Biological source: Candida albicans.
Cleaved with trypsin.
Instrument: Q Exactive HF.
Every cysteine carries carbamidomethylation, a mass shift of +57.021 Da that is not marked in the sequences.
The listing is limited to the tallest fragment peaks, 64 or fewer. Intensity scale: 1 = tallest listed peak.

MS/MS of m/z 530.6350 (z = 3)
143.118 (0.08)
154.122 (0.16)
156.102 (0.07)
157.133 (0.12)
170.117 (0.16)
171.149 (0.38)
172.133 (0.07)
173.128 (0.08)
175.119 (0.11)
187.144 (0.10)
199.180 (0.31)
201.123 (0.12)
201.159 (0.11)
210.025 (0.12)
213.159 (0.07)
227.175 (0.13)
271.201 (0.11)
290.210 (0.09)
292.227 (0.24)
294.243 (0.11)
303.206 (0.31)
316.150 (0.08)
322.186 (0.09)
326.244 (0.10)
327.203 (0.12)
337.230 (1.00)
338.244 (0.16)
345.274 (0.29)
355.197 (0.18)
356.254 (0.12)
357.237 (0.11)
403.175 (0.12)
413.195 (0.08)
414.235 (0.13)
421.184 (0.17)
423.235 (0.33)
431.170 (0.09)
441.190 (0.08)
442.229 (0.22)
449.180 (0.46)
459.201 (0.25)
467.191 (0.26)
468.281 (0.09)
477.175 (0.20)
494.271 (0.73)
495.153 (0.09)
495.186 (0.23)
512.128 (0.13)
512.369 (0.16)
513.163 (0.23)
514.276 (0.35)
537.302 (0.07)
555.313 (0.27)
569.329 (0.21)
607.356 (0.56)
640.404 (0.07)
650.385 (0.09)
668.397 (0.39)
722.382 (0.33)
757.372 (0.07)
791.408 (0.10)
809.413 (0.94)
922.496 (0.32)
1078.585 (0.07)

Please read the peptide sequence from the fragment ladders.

The precursor sits at m/z 530.6350 with charge 3+, so the neutral mass is 1588.883 Da.

The y-ion series, read from the C-terminus, with a start of 19.018 (water plus a proton):
y1 175.119: +156.101 = R
y2 322.186: +147.067 = F
y3 423.235: +101.049 = T
y4 494.271: +71.036 = A
y5 607.356: +113.085 = L/I
y6 722.382: +115.026 = D
y7 809.413: +87.031 = S
y8 922.496: +113.083 = L/I
y 1078.585: +156.089 = a gap that may be R, or G + V (this step gives no order)
Last y ion to whole peptide (MH+): 511.31 = residues not identified by this step

Here is the b series, read from the N-terminus and starting from a proton (1.007):
b2 227.175: +226.168 = possibly L/I + L/I
b 569.329: +342.154 = residues not identified by this step
b 668.397: +99.068 = V

Given the precursor mass, the b ion at 227.175 and the y ion at 1078.585 break bonds that are 285.14 apart: a gap that may be E + R, or V + W (this step gives no order)
Given the precursor mass, the b ion at 569.329 and the y ion at 1078.585 break bonds that are 57.02 apart: G

Combined: {226.168}{285.14}GVLSDLATFR. These steps give only the mass of each gap. Any L could be I.

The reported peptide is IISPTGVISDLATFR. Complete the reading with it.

II weighs 226.168, for the gap of 226.168.
SPT weighs 285.132, for the gap of 285.14.
Calculated mass 1588.882 Da; observed 1588.883 Da.

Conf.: 0.99
Annotation:
y1: 175.12
a2: 199.18
b2: 227.18
internal-ISD: 316.15
y2: 322.19
internal-PTGV: 355.20
y3: 423.24
internal-PTGVI: 468.28
y4: 494.27
internal-PTGVIS: 555.31
b6: 569.33
y5: 607.36
a7: 640.40
b7-18: 650.39
b7: 668.40
y6: 722.38
y7-18: 791.41
y7: 809.41
y8: 922.50
y10: 1078.59